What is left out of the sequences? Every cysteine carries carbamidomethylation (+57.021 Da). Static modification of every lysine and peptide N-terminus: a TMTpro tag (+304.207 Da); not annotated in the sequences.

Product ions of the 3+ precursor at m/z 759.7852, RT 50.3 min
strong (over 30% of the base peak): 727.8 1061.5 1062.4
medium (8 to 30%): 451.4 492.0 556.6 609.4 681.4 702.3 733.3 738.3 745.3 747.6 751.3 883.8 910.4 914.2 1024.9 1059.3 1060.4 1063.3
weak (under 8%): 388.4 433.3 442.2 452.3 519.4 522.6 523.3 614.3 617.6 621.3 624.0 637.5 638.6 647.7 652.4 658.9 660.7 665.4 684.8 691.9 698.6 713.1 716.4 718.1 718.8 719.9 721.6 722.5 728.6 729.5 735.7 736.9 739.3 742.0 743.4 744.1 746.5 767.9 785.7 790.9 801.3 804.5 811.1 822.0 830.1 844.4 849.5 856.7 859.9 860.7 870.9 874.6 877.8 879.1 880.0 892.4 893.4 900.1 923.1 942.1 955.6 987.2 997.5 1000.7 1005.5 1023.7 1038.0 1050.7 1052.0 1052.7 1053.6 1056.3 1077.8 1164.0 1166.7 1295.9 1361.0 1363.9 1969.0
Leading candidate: QALEQYEEVKK
Confidence: 90%
Other possibilities: n/a
Mods: only the fixed ones
Monoisotopic mass: 2276.3198 Da
Mass error: +6.1 ppm
Intensity explained: 15%
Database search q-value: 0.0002
Protein: Switch-associated protein 70 (SWAP70, Q9UH65)
Protein's organism: Homo sapiens
Fragment assignments: 451.4 -> y1, 452.3 -> y1 iso1, 492.0 -> y3 2+, 519.4 -> b6 2+, 556.6 -> y4 2+, 617.6 -> b3, 702.3 -> y6 2+, 874.6 -> b5, 883.8 -> y2, 914.2 -> b10 2+ or y10-H2O 2+, 923.1 -> y10 2+, 1166.7 -> b7

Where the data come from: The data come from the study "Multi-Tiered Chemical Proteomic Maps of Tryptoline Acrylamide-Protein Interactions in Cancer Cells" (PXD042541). The biological source of the sample is Homo sapiens. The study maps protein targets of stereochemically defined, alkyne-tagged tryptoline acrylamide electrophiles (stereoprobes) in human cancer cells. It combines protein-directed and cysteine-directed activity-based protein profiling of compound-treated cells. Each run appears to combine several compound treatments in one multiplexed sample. Sample conditions: strain: Ramos; material: cells. Digestion enzyme: trypsin. Fragmentation used: CID. Fragments were measured at unit resolution, so match them within 0.5 m/z.